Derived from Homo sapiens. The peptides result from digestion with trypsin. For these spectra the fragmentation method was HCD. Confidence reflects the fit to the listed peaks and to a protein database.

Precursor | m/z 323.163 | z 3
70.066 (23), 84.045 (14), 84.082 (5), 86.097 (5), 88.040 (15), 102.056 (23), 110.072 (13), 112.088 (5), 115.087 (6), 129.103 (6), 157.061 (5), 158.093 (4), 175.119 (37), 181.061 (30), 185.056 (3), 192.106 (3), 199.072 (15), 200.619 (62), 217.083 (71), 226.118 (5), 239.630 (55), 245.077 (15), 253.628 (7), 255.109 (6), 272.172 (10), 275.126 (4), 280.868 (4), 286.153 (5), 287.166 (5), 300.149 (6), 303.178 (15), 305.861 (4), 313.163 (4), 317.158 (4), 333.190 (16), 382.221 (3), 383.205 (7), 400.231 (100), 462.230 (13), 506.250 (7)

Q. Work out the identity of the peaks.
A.
70.066 → imm P
84.045 → imm E-18
88.040 → a1
102.056 → imm E
110.072 → imm H
112.088 → imm R-17
158.093 → y1-17
175.119 → y1
253.628 → b4^2
255.109 → b2-17
300.149 → y5^2
317.158 → precursor-18^3
333.190 → y3
462.230 → y4
506.250 → b4

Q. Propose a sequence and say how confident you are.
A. {"DRPHEGTR": 0.98}

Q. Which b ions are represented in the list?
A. b4.

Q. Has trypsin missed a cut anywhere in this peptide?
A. It has none.

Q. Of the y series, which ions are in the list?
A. y1, y3, y4 and y5.